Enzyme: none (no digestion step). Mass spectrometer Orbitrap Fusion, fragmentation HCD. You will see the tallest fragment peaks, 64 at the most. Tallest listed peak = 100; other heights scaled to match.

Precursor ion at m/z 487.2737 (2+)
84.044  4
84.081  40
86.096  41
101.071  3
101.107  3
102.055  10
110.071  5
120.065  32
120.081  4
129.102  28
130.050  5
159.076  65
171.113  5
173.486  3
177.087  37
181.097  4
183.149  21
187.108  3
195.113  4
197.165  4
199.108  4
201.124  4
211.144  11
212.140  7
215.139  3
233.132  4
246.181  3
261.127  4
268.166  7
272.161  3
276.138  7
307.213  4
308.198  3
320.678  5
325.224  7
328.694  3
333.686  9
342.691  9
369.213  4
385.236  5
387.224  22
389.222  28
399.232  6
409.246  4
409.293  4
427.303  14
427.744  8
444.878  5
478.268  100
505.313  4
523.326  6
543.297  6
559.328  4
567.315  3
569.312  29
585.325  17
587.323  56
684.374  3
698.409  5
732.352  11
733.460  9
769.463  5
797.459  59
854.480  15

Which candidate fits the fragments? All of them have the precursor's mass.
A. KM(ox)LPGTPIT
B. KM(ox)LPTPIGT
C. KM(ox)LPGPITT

B fits best. Matched b and y ions by option: 8 for A, 14 for B and 9 for C.

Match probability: 99%
Assignments:
  120.065 y1
  177.087 y2
  387.224 y4
  585.325 y6
  698.409 y7
  276.138 b2
  389.222 b3
  587.323 b5
  684.374 b6
  342.691 b6^2
  797.459 b7
  399.232 b7^2
  854.480 b8
  427.744 b8^2
  102.055 y1-H2O
  159.076 y2-H2O
  272.161 y3-H2O
  369.213 y4-H2O
  567.315 y6-H2O
  212.140 b2-CH4SO
  325.224 b3-CH4SO
  523.326 b5-CH4SO
  569.312 b5-H2O
  333.686 b6-H2O^2
  733.460 b7-CH4SO
  101.107 a1
  559.328 a5
  769.463 a7
  478.268 parent-H2O^2
  171.113 int. IG
  181.097 int. PT-H2O
  183.149 int. LP-CO
  199.108 int. PT
  211.144 int. LP
  233.132 int. M(ox)L-CO
  261.127 int. M(ox)L
  268.166 int. PIG
  409.246 int. LPTP
  84.081 imm K-NH3
  86.096 imm L/I